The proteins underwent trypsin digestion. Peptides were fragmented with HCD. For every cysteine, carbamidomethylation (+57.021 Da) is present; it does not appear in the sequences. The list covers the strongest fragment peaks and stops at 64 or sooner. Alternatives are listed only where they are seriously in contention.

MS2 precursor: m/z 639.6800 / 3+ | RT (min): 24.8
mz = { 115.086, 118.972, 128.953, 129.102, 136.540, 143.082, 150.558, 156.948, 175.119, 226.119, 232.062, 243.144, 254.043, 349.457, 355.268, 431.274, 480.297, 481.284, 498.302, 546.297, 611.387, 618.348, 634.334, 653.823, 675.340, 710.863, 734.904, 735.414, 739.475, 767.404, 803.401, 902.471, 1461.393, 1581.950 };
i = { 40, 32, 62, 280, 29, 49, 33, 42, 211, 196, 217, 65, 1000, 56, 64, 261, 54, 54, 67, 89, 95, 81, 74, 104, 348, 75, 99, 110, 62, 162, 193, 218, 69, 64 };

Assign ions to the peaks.
175.119 y1 +R, 431.274 y3 +QK, 546.297 y4 +D, 675.340 y5 +E, 803.401 y6 +Q, 902.471 y7 +V, 653.823 y10++ +KEM(ox), 143.082 b2 +AA, 498.302 b5 +NKL, 611.387 b6 +I, 739.475 b7 +K, 480.297 b5-H2O, 481.284 b5-NH3, 115.086 a2, 618.348 precursor-CH4SO+++, 355.268 int KLI

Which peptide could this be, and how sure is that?
AANKLIKEM(ox)VQEDQKR [almost certain, 99%]